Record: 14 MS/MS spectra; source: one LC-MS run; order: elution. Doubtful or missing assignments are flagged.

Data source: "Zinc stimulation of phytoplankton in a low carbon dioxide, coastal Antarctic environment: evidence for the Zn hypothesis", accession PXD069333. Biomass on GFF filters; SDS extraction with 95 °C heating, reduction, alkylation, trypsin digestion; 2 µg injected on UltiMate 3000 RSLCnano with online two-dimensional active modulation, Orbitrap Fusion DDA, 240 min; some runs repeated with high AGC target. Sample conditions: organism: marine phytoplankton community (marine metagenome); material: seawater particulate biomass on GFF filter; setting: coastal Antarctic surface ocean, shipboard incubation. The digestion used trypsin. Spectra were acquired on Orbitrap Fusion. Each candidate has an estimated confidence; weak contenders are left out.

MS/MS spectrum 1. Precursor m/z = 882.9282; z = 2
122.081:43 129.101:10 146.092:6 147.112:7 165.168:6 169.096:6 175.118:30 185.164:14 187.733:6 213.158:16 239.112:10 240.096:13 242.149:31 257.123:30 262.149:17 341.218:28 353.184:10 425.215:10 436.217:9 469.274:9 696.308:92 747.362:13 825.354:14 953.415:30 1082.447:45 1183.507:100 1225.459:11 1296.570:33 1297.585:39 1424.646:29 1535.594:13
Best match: VLQQLTEQEPC[Propionamide]YSR (75%)
What each peak is: y(1) +R 175.12, y(2) +S 262.15, y(3) +Y 425.22, y(5) +PC[Propionamide] 696.31, y(6) +E 825.35, y(7) +Q 953.42, y(8) +E 1082.45, y(9) +T 1183.51, y(10) +L 1296.57, y(11) +Q 1424.65, b(2) +VL 213.16, b(3) +Q 341.22, b(4) +Q 469.27, a(2) 185.16, int(LQ) 242.15, int(QQ) 257.12

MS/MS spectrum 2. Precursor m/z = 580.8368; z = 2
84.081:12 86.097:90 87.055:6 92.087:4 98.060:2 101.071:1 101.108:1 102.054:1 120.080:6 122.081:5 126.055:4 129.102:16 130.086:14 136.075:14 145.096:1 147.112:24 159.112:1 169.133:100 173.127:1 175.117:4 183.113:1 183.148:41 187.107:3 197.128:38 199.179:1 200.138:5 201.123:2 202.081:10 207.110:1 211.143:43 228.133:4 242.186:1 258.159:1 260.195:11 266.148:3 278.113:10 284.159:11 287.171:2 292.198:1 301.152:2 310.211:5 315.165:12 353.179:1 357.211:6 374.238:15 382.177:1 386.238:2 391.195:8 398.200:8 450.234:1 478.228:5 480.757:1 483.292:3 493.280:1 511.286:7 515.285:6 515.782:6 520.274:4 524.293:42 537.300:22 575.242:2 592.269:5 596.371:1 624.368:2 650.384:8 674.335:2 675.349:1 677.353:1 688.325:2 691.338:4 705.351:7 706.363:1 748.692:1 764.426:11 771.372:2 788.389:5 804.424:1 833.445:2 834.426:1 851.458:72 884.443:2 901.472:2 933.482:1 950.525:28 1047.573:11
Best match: LPVSNIYNIK (75%)
What each peak is: y(1) +K 147.11, y(2) +I 260.20, y(3) +N 374.24, y(4) +Y 537.30, y(5) +I 650.38, y(6) +N 764.43, y(7) +S 851.46, y(8) +V 950.53, y(9) +P 1047.57, y(9)++ 524.29, b(2) +LP 211.14, b(3) +V 310.21, b(5) +SN 511.29, b(6) +I 624.37, b(8) +YN 901.47, y(1)-H2O 129.10, y(1)-NH3 130.09, y(2)-H2O 242.19, y(3)-NH3 357.21, y(4)-NH3 520.27, y(7)-H2O 833.45, y(7)-NH3 834.43, y(9)-H2O++ 515.29, y(9)-NH3++ 515.78, b(3)-H2O 292.20, b(8)-NH3 884.44, a(2) 183.15, a(5) 483.29, a(6) 596.37, int(VS-CO) 159.11, int(PV-CO) 169.13, int(VS) 187.11, int(PV) 197.13, int(NI-CO) 200.14, int(SN) 202.08, int(NI) 228.13, int(PVS-H2O) 266.15, int(YN) 278.11, int(PVS) 284.16, int(VSN) 301.15, int(SNI) 315.17, int(NIY) 391.20, int(PVSN) 398.20, int(SNIY) 478.23, immonium K-NH3 84.08, immonium L/I 86.10, immonium N 87.06, immonium K 101.11, immonium Y 136.08

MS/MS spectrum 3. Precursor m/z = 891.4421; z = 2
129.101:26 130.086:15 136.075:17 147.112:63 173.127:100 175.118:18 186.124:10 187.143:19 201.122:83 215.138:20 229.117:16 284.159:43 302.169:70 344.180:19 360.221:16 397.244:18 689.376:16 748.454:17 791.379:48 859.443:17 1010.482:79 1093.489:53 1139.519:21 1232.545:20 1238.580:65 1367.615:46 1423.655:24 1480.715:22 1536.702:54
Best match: TVTLEVEPSDSIENVK + a sodium ion in place of a proton (+21.982 Da) (site open) (90%)
What each peak is: y(1) +K 147.11, y(3) +NV 360.22, y(6) +SIE 689.38, y(9) +PSD[Cation:Na] 1010.48, y(10) +E 1139.52, y(11) +V 1238.58, y(12) +E 1367.62, y(13) +L 1480.72, y(14)++ +T 791.38, b(2) +TV 201.12, b(3) +T 302.17, b(10) 1093.49, b(14) 1536.70, y(1)-H2O 129.10, y(1)-NH3 130.09, b(3)-H2O 284.16, b(4)-H2O 397.24, a(2) 173.13, int(TL-CO) 187.14, int(TL) 215.14, int(EV) 229.12, int(TLE) 344.18

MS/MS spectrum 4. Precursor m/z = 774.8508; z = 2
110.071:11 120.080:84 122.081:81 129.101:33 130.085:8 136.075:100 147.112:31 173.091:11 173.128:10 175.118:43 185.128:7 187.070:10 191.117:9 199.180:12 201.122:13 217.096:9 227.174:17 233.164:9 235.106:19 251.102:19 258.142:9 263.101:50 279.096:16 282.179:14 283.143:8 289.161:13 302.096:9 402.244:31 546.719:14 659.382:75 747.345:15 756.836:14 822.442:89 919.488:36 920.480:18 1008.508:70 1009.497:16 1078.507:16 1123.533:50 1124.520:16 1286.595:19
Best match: unidentified

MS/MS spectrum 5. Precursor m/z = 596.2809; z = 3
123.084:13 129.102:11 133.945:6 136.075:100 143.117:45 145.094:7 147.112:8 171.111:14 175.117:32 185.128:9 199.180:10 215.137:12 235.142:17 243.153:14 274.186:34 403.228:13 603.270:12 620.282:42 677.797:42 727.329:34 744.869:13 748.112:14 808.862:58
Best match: AVYVDLEPTVC[Carbamidomethyl]DEVR, carrying a sodium ion in place of a proton (+21.982 Da) at an undetermined site (90%)
What each peak is: y(1) +R 175.12, y(2) +V 274.19, y(3) +E 403.23, y(10)++ 620.28, y(11)++ +D 677.80, y(12)++ +V 727.33, y(13)++ +Y 808.86, b(2) +AV 171.11, a(2) 143.12, immonium Y 136.08

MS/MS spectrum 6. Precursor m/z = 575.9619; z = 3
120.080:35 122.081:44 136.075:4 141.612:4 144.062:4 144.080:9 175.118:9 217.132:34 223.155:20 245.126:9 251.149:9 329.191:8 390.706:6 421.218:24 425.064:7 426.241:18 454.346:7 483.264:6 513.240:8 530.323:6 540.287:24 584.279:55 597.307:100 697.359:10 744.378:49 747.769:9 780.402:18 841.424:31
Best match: HIDFALTSPFGGGPPGR (75%)
What each peak is: y(1) +R 175.12, y(3) +PG 329.19, y(4) +P 426.24, y(5) +G 483.26, y(6) +G 540.29, y(7) +G 597.31, y(8) +F 744.38, y(9) +P 841.42, y(9)++ 421.22, b(2) +HI 251.15, b(4) +DF 513.24, b(5) +A 584.28, b(6) +L 697.36, b(7)-H2O 780.40, b(7)-H2O++ 390.71, a(2) 223.16, int(PF-CO) 217.13, int(PF) 245.13, immonium F 120.08

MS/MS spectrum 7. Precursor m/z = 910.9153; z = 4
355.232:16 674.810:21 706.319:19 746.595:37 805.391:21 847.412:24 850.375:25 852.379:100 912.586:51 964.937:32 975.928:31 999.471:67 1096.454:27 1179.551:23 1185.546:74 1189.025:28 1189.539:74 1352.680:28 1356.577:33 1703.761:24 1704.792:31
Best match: ILQASTSEVYGDPEISPQPEEYWGHVNC[Carbamidomethyl]TGVR, carrying a sodium ion in place of a proton (+21.982 Da) at an undetermined site (40%)
What each peak is: y(6) 706.32, y(7) +V 805.39, y(9) +GH 999.47, y(10) +W 1185.55, y(11)++ +Y 674.81, y(14) +PEE 1703.76, y(14)++ 852.38, y(16)++ +PQ 964.94, y(20)++ 1189.03, y(22)+++ +GD 850.38, y(23)++ +Y 1356.58, b(3) +ILQ 355.23

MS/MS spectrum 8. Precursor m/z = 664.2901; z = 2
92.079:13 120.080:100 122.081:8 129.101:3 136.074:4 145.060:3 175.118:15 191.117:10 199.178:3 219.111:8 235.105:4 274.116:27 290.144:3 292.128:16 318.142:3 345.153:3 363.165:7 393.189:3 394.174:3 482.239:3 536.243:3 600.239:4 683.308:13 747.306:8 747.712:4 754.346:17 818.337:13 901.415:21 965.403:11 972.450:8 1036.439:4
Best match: GSFAFAFFM[Dioxidation]DR (90%)
Modified residues: dioxidation on M9; Order taken from the database: G1-S2, F8-M9
What each peak is: y(1) +R 175.12, y(2) +D 290.14, y(4) +FM[Dioxidation] 600.24, y(5) +F 747.31, y(6) +A 818.34, y(7) +F 965.40, y(8) +A 1036.44, b(2) +GS 145.06, b(3) +F 292.13, b(4) +A 363.17, b(3)-H2O 274.12, b(4)-H2O 345.15, int(FA-CO) 191.12, int(FA) 219.11, int(SF) 235.11, immonium F 120.08

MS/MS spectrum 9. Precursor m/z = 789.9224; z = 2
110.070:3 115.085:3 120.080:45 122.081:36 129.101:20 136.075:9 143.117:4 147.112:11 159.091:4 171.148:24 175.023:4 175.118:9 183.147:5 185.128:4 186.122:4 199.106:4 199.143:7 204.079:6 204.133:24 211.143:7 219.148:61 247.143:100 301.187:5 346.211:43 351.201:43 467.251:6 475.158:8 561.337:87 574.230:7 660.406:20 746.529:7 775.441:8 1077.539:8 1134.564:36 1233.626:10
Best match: FVVVGC[Propionamide]QDVPIFGK (70%)
What each peak is: y(1) +K 147.11, y(2) +G 204.13, y(3) +F 351.20, y(5) +PI 561.34, y(6) +V 660.41, y(9) +C[Propionamide]QD 1077.54, y(10) +G 1134.56, y(11) +V 1233.63, b(2) +FV 247.14, b(3) +V 346.21, y(1)-H2O 129.10, y(2)-H2O 186.12, a(2) 219.15, int(VV-CO) 171.15, int(PI-CO) 183.15, int(VV) 199.14, int(PI) 211.14, int(GC[Propionamide]QD) 475.16, immonium F 120.08

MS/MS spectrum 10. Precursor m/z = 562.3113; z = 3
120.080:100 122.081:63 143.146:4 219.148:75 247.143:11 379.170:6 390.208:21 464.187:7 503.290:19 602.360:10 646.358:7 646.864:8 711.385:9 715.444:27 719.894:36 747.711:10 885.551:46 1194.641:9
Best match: not identified

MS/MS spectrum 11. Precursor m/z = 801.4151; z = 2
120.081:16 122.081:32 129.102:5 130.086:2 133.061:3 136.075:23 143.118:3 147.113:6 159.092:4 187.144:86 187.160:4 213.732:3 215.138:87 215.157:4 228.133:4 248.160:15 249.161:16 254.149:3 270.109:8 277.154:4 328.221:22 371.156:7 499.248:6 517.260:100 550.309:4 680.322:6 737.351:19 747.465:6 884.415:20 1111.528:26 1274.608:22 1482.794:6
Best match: TLLYGGIFGYPGDTK (75%)
What each peak is: y(1) +K 147.11, y(2) +T 248.16, y(5) +PGD 517.26, y(6) +Y 680.32, y(7) +G 737.35, y(8) +F 884.42, y(9)++ +I 499.25, y(11) +GG 1111.53, y(12) +Y 1274.61, b(2) +TL 215.14, b(3) +L 328.22, y(1)-H2O 129.10, y(1)-NH3 130.09, a(2) 187.14, int(GGI) 228.13, int(LY-CO) 249.16, int(PGD) 270.11, int(LY) 277.15, int(PGDT) 371.16, immonium F 120.08, immonium Y 136.08

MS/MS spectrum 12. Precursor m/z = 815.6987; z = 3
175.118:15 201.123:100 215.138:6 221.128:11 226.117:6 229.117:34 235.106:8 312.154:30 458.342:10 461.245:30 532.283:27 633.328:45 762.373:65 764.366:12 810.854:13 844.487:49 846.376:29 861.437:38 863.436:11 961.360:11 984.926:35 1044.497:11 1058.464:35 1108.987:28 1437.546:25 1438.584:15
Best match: DITFNYASTDTADFVETATANR + a sodium ion in place of a proton (+21.982 Da) (site open) (90%)
What each peak is: y(1) +R 175.12, y(4) +TAN 461.25, y(5) +A 532.28, y(6) +T 633.33, y(7) +E 762.37, y(8) +V 861.44, y(15)++ 810.85, y(16)++ +A 846.38, y(18)++ +NY 984.93, y(19)++ +F 1058.46, y(20)++ +T 1108.99, b(2) +DI 229.12, b(3)-H2O 312.15, a(2) 201.12, int(IT) 215.14, int(YA) 235.11

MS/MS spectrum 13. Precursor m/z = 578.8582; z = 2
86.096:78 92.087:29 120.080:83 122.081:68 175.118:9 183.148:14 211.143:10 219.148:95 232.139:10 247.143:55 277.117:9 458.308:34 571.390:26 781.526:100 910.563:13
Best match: none found

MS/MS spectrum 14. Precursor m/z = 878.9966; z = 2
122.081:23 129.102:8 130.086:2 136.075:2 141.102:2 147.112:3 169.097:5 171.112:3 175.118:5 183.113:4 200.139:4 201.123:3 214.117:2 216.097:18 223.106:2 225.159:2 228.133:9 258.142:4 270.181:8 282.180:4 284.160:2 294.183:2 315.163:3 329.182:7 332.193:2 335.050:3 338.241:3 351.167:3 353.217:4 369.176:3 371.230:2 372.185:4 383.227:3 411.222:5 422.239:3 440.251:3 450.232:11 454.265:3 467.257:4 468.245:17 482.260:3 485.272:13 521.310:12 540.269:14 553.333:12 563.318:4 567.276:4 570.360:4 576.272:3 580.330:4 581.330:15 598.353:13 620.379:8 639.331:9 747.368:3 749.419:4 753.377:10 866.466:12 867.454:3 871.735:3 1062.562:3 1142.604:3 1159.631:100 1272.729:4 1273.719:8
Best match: LGVNTIPGIE[Methyl]EVNIFK (70%); LGVTNIPGIE[Methyl]EVNIFK (10%)
Two adjacent residues could be the other way round.
What each peak is, taking the likeliest candidate: y(1) +K 147.11, y(2) +F 294.18, y(4) +NI 521.31, y(5) +V 620.38, y(6) +E 749.42, y(9) +GIE[Methyl] 1062.56, y(10) +P 1159.63, y(10)++ 580.33, y(11) +I 1272.73, b(2) +LG 171.11, b(3) +V 270.18, b(5) +NT 485.27, b(6) +I 598.35, y(1)-H2O 129.10, y(1)-NH3 130.09, y(10)-NH3 1142.60, b(5)-H2O 467.26, b(5)-NH3 468.25, b(6)-NH3 581.33, a(6) 570.36, int(NI-CO) 200.14, int(VN) 214.12, int(NT) 216.10, int(NI) 228.13, int(NTI) 329.18, int(GVNT) 372.19, int(PGIE[Methyl]) 411.22, int(PGIE[Methyl]E) 540.27, int(PGIE[Methyl]EV) 639.33